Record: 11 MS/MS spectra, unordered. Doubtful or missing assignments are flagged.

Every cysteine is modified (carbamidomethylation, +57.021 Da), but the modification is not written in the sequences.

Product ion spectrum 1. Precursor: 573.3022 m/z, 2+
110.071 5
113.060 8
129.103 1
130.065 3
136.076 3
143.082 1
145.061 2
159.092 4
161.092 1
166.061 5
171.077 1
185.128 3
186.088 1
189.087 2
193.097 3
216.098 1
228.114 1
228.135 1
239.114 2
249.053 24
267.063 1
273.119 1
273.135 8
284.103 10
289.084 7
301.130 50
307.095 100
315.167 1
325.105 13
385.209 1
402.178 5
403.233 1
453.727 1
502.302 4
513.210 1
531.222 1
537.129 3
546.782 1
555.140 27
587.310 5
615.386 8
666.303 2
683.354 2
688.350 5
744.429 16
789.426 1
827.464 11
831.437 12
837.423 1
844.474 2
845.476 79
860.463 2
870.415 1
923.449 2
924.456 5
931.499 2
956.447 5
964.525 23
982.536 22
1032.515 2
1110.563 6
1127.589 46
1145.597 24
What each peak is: 110.071: H immonium; 136.076: Y immonium; 185.128: y1; 239.114: int(HT); 273.135: a2; 301.130: b2; 402.178: b3; 403.233: y3; 502.302: y4; 513.210: b4-H2O; 531.222: b4; 615.386: y5; 744.429: y6; 827.464: y7-H2O; 845.476: y7; 964.525: y8-H2O; 982.536: y8; 1145.597: p
Candidate: YHTEIVFAR(+10)
Probability correct: 0.99

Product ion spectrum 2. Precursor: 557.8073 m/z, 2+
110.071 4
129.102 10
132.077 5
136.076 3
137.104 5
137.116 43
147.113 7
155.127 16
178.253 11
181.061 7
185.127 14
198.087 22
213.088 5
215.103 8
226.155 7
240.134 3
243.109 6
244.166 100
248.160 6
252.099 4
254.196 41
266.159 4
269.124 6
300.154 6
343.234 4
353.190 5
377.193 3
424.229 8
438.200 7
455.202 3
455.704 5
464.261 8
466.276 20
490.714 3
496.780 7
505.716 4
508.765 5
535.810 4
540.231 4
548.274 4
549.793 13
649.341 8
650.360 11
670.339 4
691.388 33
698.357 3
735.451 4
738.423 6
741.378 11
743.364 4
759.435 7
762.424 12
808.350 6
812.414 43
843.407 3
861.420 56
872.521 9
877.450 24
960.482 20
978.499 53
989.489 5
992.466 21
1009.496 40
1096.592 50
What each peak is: 137.116: y1-H2O; 155.127: y1; 254.196: y2; 353.190: b3; 424.229: b4; 438.200: int(PQPD); 466.276: y4; 649.341: b6; 691.388: y6; 762.424: y7; 843.407: b8-H2O; 861.420: b8; 877.450: y8; 960.482: b9; 978.499: y9
Candidate: K(+8)TDAPQPDVK(+8)
Probability correct: 0.99

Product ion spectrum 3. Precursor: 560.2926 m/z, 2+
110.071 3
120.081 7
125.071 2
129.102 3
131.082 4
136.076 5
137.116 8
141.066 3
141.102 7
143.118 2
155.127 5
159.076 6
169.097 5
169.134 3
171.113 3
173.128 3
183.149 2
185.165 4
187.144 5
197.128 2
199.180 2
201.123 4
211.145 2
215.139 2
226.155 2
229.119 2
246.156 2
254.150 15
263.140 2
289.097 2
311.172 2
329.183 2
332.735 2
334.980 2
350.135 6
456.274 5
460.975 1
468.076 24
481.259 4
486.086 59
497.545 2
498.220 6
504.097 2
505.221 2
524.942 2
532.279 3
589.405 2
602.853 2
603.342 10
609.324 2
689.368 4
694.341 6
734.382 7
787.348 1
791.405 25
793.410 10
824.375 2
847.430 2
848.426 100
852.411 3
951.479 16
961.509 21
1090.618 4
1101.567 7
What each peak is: 120.081: F immonium; 131.082: a2; 137.116: y1-H2O; 141.066: b2-H2O; 143.118: int(LG-CO); 155.127: y1; 159.076: b2; 171.113: int(LG); 187.144: int(TL-CO); 197.128: int(TL-H2O); 215.139: int(TL); 254.150: b3-H2O; 311.172: b4-H2O; 329.183: b4; 456.274: y4; 481.259: y9²⁺; 603.342: y5; 734.382: y6; 791.405: y7; 848.426: y8; 961.509: y9
Candidate: GTLGGMFGMLK(+8)
Probability correct: 0.99

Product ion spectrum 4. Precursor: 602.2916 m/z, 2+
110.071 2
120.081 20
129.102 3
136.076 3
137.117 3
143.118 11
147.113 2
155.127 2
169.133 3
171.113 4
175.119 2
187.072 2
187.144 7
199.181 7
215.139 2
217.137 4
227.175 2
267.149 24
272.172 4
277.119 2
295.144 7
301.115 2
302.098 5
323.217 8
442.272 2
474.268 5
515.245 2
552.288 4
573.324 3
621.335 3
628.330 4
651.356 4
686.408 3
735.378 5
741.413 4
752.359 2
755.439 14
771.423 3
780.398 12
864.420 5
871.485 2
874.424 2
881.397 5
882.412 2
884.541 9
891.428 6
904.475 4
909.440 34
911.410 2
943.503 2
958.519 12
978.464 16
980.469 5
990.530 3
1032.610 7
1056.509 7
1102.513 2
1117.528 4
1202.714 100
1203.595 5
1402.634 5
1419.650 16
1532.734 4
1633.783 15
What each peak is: 120.081: F immonium; 137.117: y1-H2O; 155.127: y1; 267.149: a2; 295.144: b2; 323.217: y3; 552.288: y5; 651.356: y6; 780.398: y7; 891.428: y8-H2O; 909.440: y8; 1056.509: y9
Candidate: FFEEVNDPAK(+8)
Probability correct: 0.99

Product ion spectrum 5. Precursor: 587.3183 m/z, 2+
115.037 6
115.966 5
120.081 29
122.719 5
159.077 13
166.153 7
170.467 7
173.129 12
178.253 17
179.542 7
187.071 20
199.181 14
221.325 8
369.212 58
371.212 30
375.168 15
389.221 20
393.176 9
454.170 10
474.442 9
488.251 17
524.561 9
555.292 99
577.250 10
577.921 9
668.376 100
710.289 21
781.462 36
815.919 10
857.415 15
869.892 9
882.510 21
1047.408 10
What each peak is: 120.081: F immonium; 369.212: y3; 375.168: b4-H2O; 393.176: b4; 488.251: b5-H2O; 555.292: y4; 668.376: y5; 781.462: y6; 882.510: y7
Candidate: GSFTLLWPSR(+10)
Probability correct: 0.99

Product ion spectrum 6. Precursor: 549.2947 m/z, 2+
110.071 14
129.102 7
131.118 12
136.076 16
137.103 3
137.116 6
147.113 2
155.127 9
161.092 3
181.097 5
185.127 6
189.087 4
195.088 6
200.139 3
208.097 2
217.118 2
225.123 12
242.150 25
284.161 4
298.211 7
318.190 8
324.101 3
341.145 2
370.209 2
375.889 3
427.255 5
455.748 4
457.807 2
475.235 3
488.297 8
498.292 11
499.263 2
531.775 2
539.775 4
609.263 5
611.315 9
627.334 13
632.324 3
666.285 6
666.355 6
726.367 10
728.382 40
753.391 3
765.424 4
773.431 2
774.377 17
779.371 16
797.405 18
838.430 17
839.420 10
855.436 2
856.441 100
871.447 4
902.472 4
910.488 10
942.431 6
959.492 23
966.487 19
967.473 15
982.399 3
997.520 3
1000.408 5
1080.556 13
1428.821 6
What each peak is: 185.127: y1; 225.123: b2-NH3; 242.150: b2; 298.211: y2; 370.209: b3; 427.255: y3; 498.292: y4; 627.334: y5; 728.382: y6; 838.430: y7-H2O; 839.420: y7-NH3; 856.441: y7; 966.487: y8-H2O; 967.473: y8-NH3
Candidate: LQQTEAELR(+10)
Probability correct: 0.99

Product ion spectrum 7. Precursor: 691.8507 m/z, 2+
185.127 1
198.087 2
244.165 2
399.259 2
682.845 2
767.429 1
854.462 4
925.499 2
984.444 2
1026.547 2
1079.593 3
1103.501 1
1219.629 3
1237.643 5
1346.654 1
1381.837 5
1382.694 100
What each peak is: 185.127: y1; 399.259: y3; 682.845: p-H2O²⁺; 984.444: b9; 1103.501: y10; 1382.694: p
Candidate: IR(+10)DWGSGSDTLR(+10)
Probability correct: 0.70

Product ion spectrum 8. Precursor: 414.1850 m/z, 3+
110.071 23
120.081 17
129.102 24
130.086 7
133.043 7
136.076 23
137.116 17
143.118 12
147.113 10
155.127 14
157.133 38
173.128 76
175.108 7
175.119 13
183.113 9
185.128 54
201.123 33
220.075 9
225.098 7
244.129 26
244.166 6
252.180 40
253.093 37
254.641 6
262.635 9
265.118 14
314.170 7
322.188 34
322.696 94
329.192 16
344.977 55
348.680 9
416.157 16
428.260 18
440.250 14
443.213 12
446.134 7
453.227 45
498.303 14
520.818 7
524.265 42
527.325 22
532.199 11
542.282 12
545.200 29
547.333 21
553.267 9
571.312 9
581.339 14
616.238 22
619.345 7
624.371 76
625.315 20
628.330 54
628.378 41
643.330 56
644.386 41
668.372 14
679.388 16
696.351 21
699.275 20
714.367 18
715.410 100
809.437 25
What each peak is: 110.071: H immonium; 136.076: Y immonium; 185.128: y1; 225.098: a2; 244.129: int(ATA); 253.093: b2; 262.635: y4²⁺; 322.188: y2; 348.680: y6²⁺; 416.157: b3; 453.227: y3; 524.265: y4; 545.200: b4; 616.238: b5; 625.315: y5; 696.351: y6; 699.275: b6-H2O
Candidate: DHYEATAMHR(+10)
Probability correct: 0.99

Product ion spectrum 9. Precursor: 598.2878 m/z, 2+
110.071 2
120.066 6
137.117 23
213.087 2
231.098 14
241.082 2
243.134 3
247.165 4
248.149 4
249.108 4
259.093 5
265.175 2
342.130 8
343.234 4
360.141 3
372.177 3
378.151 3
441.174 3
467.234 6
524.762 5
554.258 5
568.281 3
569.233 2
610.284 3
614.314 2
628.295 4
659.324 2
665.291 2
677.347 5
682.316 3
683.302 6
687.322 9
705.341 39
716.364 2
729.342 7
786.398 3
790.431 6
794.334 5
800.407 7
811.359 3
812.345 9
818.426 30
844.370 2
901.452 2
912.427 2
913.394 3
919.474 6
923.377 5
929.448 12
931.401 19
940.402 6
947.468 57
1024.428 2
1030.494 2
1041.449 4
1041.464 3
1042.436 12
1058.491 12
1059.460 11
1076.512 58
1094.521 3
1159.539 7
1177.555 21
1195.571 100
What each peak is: 110.071: H immonium; 120.066: y1; 231.098: y2-H2O; 241.082: int(EE-H2O); 243.134: int(LE); 247.165: b2-H2O; 248.149: b2-NH3; 249.108: y2; 259.093: int(EE); 265.175: b2; 360.141: y3-H2O; 372.177: int(LEE); 378.151: y3; 441.174: int(SDTH); 467.234: b4; 568.281: b5; 610.284: y5-H2O; 628.295: y5; 677.347: a6; 705.341: b6; 729.342: y6; 790.431: a7; 800.407: b7-H2O; 818.426: b7; 844.370: y7; 913.394: y8-H2O; 919.474: a8; 931.401: y8; 947.468: b8; 1041.449: y9-H2O; 1042.436: y9-NH3; 1058.491: b9-H2O; 1059.460: y9; 1076.512: b9; 1195.571: p
Candidate: K(+8)QSDTHLEET
Probability correct: 0.99

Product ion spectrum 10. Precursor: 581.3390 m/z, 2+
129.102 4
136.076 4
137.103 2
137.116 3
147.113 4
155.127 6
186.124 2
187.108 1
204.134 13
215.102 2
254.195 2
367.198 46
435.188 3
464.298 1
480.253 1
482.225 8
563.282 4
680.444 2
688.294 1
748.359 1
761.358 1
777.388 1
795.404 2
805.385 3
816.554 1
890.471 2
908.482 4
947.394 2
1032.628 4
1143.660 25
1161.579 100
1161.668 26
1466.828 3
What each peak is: 137.116: y1-H2O; 155.127: y1; 254.195: y2; 464.298: y8-H2O²⁺; 680.444: y6; 777.388: b7-H2O; 795.404: b7; 816.554: y7; 890.471: b8-H2O; 908.482: b8; 1032.628: y9; 1161.668: p
Candidate: ESEK(+8)ELALVK(+8)
Probability correct: 0.90

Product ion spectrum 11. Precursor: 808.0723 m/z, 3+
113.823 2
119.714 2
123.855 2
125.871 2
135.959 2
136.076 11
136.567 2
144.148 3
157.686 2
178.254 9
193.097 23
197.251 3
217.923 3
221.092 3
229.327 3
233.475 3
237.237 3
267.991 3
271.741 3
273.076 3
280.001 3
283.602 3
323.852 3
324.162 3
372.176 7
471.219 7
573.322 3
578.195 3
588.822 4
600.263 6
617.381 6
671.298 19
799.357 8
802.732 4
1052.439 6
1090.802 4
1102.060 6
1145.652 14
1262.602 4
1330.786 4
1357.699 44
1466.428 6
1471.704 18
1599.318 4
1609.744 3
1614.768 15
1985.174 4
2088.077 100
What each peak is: 136.076: Y immonium; 193.097: a2; 221.092: b2; 471.219: y5; 600.263: y6; 617.381: int(PGLLVH); 671.298: y7; 799.357: y8; 1471.704: y14; 2088.077: y20
Candidate: GYNPGLLVHPDLAYLQAEGGGDR(+10)
Probability correct: 0.90

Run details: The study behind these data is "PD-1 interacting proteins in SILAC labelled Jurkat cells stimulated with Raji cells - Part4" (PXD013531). Origin (species): Homo sapiens. The study identifies proteins that interact with PD-1 in Jurkat T cells expressing Twin-Strep-tagged PD-1 after contact with SILAC heavy-labelled Raji B cells, expressing or lacking PD-L1, that present the superantigen SEE. Cells were analysed before stimulation and after 2 min of stimulation, in three independent replicates. Jurkat-PD-1-OST cells mixed with SILAC heavy (Lys8/Arg10) Raji cells plus SEE, lysed in n-dodecyl-β-maltoside, Strep-Tactin affinity purification, trypsin digestion; Orbitrap Fusion Lumos HCD data-dependent acquisition. Proteolytic enzyme: trypsin. Mass spectrometer: Orbitrap Fusion Lumos. Fragments with a clear isotope pattern were recalculated as singly charged ions.